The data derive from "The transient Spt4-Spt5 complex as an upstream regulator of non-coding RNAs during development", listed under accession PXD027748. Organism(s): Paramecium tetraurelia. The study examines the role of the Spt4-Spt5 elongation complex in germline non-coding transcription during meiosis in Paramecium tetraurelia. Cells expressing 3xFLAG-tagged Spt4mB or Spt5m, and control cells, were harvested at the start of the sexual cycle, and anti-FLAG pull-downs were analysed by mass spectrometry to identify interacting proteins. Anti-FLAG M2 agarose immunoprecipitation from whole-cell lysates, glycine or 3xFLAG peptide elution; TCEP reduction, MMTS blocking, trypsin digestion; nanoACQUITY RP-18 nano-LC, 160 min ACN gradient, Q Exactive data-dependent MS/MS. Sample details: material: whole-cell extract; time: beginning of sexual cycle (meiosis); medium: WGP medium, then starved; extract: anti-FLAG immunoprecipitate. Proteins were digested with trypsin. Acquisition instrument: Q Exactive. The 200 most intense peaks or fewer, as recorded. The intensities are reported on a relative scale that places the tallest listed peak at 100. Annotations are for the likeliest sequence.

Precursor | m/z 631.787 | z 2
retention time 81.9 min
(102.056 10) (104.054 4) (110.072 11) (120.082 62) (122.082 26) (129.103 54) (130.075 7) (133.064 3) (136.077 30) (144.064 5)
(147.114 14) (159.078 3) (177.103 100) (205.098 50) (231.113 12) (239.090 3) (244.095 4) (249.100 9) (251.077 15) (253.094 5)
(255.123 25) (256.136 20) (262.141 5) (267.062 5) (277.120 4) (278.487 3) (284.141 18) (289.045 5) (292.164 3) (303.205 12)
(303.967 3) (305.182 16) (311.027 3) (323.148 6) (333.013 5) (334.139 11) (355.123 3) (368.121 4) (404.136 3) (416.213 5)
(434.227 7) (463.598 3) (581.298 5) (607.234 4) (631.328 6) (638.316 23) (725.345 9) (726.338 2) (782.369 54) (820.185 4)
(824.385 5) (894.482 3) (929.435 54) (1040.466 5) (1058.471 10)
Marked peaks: [(147.114, "y1"), (305.182, "y3"), (434.227, "y4"), (581.298, "y5"), (638.316, "y6"), (725.345, "y7"), (782.369, "y8"), (929.435, "y9"), (1058.471, "y10"), (205.098, "b2"), (334.139, "b3"), (129.103, "y1-H2O"), (416.213, "y4-H2O"), (1040.466, "y10-H2O"), (177.103, "a2"), (159.078, "int. GT"), (277.120, "int. FE"), (102.056, "immonium E"), (120.082, "immonium F")]
Best candidate: GFEFGSGFEGTK
Match confidence: 99%
Mods: none; Elemental formula: C58H79N13O19; Share of listed intensity explained: 64%; Cleavages seen: 9 of 11; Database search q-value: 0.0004; Source protein: chorismate synthase (GSPATT00016892001, A0DHI8); Organism: Paramecium tetraurelia; Order not shown by the fragments: G1-F2, G10-T11